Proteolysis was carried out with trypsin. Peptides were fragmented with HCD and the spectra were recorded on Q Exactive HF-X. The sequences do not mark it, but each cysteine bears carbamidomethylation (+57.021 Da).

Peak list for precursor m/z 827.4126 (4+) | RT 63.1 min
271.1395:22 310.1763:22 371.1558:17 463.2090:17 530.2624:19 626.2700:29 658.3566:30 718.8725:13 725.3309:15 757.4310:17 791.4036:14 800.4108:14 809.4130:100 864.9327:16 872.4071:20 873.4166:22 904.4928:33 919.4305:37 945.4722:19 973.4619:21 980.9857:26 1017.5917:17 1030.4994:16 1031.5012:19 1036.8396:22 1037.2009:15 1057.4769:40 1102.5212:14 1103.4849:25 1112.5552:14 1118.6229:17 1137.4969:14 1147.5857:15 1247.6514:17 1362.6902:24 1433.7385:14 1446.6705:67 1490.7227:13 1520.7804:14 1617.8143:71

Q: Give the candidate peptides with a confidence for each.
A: AQANSEANLGKYVAGSQPSADETLFVKGYKY (near certain, 99%)

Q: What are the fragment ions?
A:
310.1763: y2
530.2624: y4
658.3566: y5
757.4310: y6
904.4928: y7
1017.5917: y8
1118.6229: y9
1247.6514: y10
1362.6902: y11
1433.7385: y12
1520.7804: y13
1617.8143: y14
809.4130: y14++
945.4722: y17++
980.9857: y18++
271.1395: b3
1030.4994: b21++
800.4108: y14-H2O++
864.9327: y15-NH3++
1490.7227: b29-NH3++
371.1558: internal PSAD